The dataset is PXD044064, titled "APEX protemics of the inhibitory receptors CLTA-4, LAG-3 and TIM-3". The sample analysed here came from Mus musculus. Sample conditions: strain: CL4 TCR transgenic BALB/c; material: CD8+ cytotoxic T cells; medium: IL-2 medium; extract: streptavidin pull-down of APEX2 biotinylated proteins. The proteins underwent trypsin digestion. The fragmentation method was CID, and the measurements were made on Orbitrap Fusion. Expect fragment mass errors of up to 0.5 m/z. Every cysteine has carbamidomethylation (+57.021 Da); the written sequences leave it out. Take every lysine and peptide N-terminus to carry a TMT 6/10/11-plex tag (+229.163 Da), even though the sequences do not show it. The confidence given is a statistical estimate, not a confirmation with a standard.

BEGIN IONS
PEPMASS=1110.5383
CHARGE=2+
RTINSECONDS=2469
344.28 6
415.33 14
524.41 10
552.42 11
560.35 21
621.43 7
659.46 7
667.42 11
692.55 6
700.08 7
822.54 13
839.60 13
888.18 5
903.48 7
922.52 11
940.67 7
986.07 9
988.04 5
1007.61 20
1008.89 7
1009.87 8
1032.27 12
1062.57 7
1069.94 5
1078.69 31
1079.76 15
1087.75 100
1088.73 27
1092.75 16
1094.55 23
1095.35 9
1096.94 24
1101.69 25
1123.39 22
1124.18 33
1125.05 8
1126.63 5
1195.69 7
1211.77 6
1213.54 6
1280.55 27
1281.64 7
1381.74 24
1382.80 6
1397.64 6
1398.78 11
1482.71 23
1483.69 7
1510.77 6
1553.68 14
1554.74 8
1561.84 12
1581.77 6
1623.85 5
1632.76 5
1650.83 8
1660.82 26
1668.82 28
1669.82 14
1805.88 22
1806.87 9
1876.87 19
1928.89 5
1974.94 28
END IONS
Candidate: NAHSAT[Formyl]TWSGQYVGGAEAR, probability 45%; NAHS[Formyl]ATTWSGQYVGGAEAR, probability 40%; anything else, probability 15%
Protein match: Streptavidin (P22629); Position in protein: 109-127; Species: Streptomyces avidinii; Neutral mass: 2219.062 Da
Interpreted peaks under the best match:
344.28	b1
415.33	b2
524.41	a3
552.42	b3
560.35	y6
621.43	b4-H2O
659.46	y7
692.55	b5-H2O
700.08	b11 2+
822.54	y8 or b6-NH3
839.60	b6
888.18	b15 2+
903.48	y17 2+
922.52	b7-H2O
940.67	b7
988.04	b17 2+
1007.61	y10
1094.55	y11
1095.35	y11 13C
1101.69	precursor-H2O 2+
1126.63	b8
1195.69	b9-H2O
1213.54	b9
1280.55	y12
1281.64	y12 13C
1381.74	y13
1382.80	y13 13C
1398.78	b11
1510.77	y14
1561.84	b12
1581.77	y15
1632.76	a13
1650.83	y16-H2O
1660.82	b13
1668.82	y16
1669.82	y16 13C
1805.88	y17
1806.87	y17 13C
1876.87	y18
1974.94	b17